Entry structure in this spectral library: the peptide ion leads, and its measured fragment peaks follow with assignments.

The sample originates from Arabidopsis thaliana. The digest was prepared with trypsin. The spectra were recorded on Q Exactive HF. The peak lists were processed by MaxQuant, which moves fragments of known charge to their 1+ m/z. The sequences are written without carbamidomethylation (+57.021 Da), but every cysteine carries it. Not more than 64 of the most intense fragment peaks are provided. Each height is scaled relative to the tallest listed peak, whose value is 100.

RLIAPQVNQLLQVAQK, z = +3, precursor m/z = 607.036
129.102; 11 "y1-H2O"
130.086; 5 "y1-NH3"
147.113; 12 "y1"
166.061; 10
199.181; 58 "int. LI-CO"
226.119; 11 "int. PQ"
227.175; 34 "int. LI"
242.150; 6 "int. QL"
243.109; 9 "int. NQ"
243.135; 7
258.144; 6 "y2-NH3"
259.092; 5
275.171; 6 "y2"
331.197; 71
346.208; 19 "y3"
356.226; 6
372.176; 6
383.276; 10 "b3"
432.256; 6
444.282; 16
445.278; 20 "y4"
454.313; 62 "b4"
485.261; 7
542.282; 15
551.333; 11
551.370; 6 "b5"
556.309; 9 "y5-NH3"
557.377; 6
567.358; 6
568.394; 15
568.398; 6
573.334; 20 "y5"
628.403; 27
651.435; 6
655.366; 15
679.425; 100 "b6"
686.420; 51 "y6"
707.377; 6
727.474; 15
750.502; 13 "a7"
763.371; 9
768.455; 5
778.492; 9 "b7"
778.499; 20
779.513; 5
799.504; 26 "y7"
856.515; 19
892.537; 13 "b8"
910.539; 6 "y8-NH3"
915.301; 8
927.559; 10 "y8"
935.479; 10
943.296; 6
985.563; 27
986.579; 19
1020.597; 47 "b9"
1028.384; 7
1041.606; 17 "y9"
1088.670; 9
1098.651; 10
1185.626; 6
1195.606; 16
1208.696; 9
1687.946; 6
Conf.: almost certain, 99%

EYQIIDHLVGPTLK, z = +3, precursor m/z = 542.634
120.081; 22
129.102; 26 "y1-H2O"
130.086; 18 "y1-NH3"
133.061; 14
136.076; 81 "Y immonium"
147.113; 34 "y1"
159.092; 9
169.133; 15
173.128; 18
175.119; 14
183.149; 10
197.129; 24
199.181; 18
201.124; 16
202.085; 9
214.156; 13 "int. QI-CO"
228.135; 15
242.150; 15 "int. QI"
247.108; 100
253.094; 15 "int. DH"
260.196; 15 "y2"
262.151; 18
265.118; 58 "a2"
275.103; 38 "b2-H2O"
288.202; 18
292.129; 16 "int. YQ"
293.112; 9 "b2"
327.157; 12
327.202; 22
366.177; 29 "int. IDH"
403.161; 83 "b3-H2O"
443.171; 33
445.251; 10
458.296; 9 "y4"
463.732; 11
479.260; 13 "int. IIDH"
485.793; 18
515.319; 51 "y5"
537.818; 10 "y10-H2O++"
582.309; 9
614.386; 53 "y6"
617.357; 10
625.313; 22
643.397; 31
658.393; 17 "y12-H2O++"
673.417; 9
691.409; 11
714.408; 10
727.473; 26 "y7"
733.360; 12
836.492; 13
864.531; 48 "y8"
874.502; 17
961.546; 23 "y9-H2O"
979.558; 78 "y9"
1065.500; 21
1083.504; 43
1092.631; 11
1092.642; 79 "y10"
1187.715; 21 "y11-H2O"
1205.724; 72 "y11"
1315.767; 11 "y12-H2O"
1316.761; 84 "y12-NH3"
1333.777; 16 "y12"
Conf.: almost certain, 99%

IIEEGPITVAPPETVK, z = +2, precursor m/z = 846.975
147.112; 3 "y1"
183.149; 8 "int. PI-CO"
199.180; 36 "a2"
211.144; 4 "int. PI"
227.175; 27 "b2"
240.170; 2
241.082; 4 "int. EE-H2O"
243.133; 5 "int. IE"
259.092; 6 "int. EE"
268.165; 2 "int. GPI"
294.182; 2
298.104; 3 "int. EEG-H2O"
316.114; 8 "int. EEG"
324.156; 2 "int. PPE"
347.230; 4 "y3"
351.202; 6
356.218; 14 "b3"
369.214; 5 "int. GPIT"
372.177; 4 "int. IEE"
383.192; 2
425.199; 2
429.198; 6 "int. IEEG"
457.193; 2
462.233; 3
480.244; 8
482.298; 3 "int. PITVA"
485.261; 6 "b4"
498.253; 2
508.242; 3
514.288; 4 "a5"
524.274; 4 "b5-H2O"
526.251; 3
542.284; 7 "b5"
573.328; 4 "y5"
579.315; 2
591.275; 3
609.284; 3
611.334; 2
639.333; 3 "b6"
652.366; 5 "y6-H2O"
670.376; 100 "y6"
708.352; 2
723.393; 2
724.409; 3
741.413; 51 "y7"
752.412; 3 "b7"
779.391; 2
840.481; 23 "y8"
853.468; 2 "b8"
929.944; 3
941.529; 40 "y9"
1005.554; 2 "b10-H2O"
1023.565; 2 "b10"
1054.585; 3
1118.495; 3
1118.503; 4
1151.666; 44 "y11"
1208.690; 38 "y12"
1337.730; 17 "y13"
1448.754; 2 "y14-H2O"
1466.777; 14 "y14"
1468.766; 2
1692.867; 8
1859.863; 3
Conf.: almost certain, 99%

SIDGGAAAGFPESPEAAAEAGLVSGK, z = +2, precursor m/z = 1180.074
257.124; 2 "int. GGAA"
291.166; 9 "y3"
301.114; 3 "int. DGGA"
314.134; 2 "int. PES"
328.161; 3
370.134; 2
372.151; 4
390.235; 5 "y4"
412.183; 4 "b5-H2O"
441.171; 3
443.188; 5
465.205; 2
483.219; 11 "b6-H2O"
500.209; 2
501.227; 4 "b6"
512.208; 3
527.248; 3
530.218; 2
532.248; 2
554.257; 12 "b7-H2O"
560.340; 6 "y6"
569.234; 2
572.266; 5 "b7"
598.283; 2
603.277; 2
611.272; 3
625.293; 7 "b8-H2O"
629.273; 3
631.379; 7 "y7"
643.304; 4 "b8"
647.278; 4
664.301; 2
674.314; 3
682.312; 11 "b9-H2O"
700.326; 6 "b9"
716.298; 3
734.312; 2
745.351; 2
753.341; 2
758.348; 2
760.421; 5 "y8"
776.356; 2
802.377; 2
811.373; 2
819.401; 3 "a10"
829.386; 10 "b10-H2O"
831.457; 7 "y9"
847.393; 9 "b10"
882.386; 3
902.494; 5 "y10"
953.418; 2
973.532; 4 "y11"
1123.520; 3
1199.625; 20 "y13"
1222.594; 4
1286.657; 12 "y14"
1415.702; 3 "y15"
1494.742; 4 "y16-H2O"
1512.751; 100 "y16"
1514.740; 8
1659.818; 10 "y17"
1716.840; 30 "y18"
1787.887; 8 "y19"
1858.923; 3 "y20"
Conf.: almost certain, 99%

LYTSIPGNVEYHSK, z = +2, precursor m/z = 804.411
129.102; 2 "y1-H2O"
136.076; 7 "Y immonium"
147.113; 2 "y1"
171.077; 1
173.129; 1
175.119; 1
225.098; 1 "int. HS"
227.175; 1
234.145; 1 "y2"
249.160; 13 "a2"
265.117; 2 "int. YT"
272.171; 2
277.154; 15 "b2"
284.160; 6 "int. TSI-H2O"
296.196; 3
302.171; 2 "int. TSI"
333.182; 1
334.140; 2
345.216; 2
360.192; 2 "b3-H2O"
371.202; 3 "y3"
378.202; 6 "b3"
397.245; 3
402.201; 1
403.198; 2
415.252; 2
419.227; 2
420.212; 2
429.212; 11
437.239; 1 "a4"
447.223; 17 "b4-H2O"
459.261; 2
465.234; 5 "b4"
497.236; 1 "int. PGNVE"
515.290; 2
517.275; 1
532.312; 3
533.304; 1
534.265; 5 "y4"
542.298; 4
550.323; 4
560.308; 5 "b5-H2O"
588.269; 2
637.881; 1
660.297; 2 "int. PGNVEY"
663.309; 3 "y5"
748.420; 1
751.312; 2
762.374; 1 "y6"
769.360; 2
786.412; 2
797.359; 6
876.418; 1 "y7"
884.390; 5
902.399; 2
933.446; 3 "y8"
1012.480; 6 "y9-H2O"
1030.495; 100 "y9"
1032.484; 2
1111.573; 2
1143.571; 3 "y10"
1230.608; 5 "y11"
1331.653; 8 "y12"
1589.765; 2
Conf.: almost certain, 99%